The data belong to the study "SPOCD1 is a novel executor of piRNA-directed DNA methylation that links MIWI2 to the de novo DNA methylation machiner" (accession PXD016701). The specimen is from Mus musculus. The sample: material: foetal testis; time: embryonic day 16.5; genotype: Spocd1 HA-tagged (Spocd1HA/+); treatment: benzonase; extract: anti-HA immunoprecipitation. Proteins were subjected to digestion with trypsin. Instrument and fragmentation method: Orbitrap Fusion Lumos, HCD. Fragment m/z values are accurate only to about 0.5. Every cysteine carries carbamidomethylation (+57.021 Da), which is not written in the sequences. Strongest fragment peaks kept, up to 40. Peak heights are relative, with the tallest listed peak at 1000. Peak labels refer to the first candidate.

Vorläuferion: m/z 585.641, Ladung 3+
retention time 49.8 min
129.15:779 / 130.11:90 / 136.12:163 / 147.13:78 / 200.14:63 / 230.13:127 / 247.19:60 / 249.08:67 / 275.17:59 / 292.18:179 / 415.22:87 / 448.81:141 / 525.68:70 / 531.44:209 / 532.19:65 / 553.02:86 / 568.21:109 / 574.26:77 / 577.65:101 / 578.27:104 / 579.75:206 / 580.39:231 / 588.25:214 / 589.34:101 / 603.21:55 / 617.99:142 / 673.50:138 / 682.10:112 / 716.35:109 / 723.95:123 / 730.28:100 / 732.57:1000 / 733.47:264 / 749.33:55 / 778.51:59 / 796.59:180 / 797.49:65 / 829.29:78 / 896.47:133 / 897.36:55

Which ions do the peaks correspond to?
[(147.13, "y1"), (588.25, "y5"), (716.35, "y6"), (829.29, "y7"), (415.22, "y7 2+"), (617.99, "y10 2+"), (682.10, "y11 2+"), (732.57, "y12 2+"), (796.59, "y13 2+"), (292.18, "b2"), (129.15, "y1-H2O"), (275.17, "b2-NH3"), (579.75, "precursor-H2O 3+"), (136.12, "immonium Y"), (589.34, "y5 isotope")]

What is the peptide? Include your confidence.
1. YKTQFEELKAQQNK [0.99]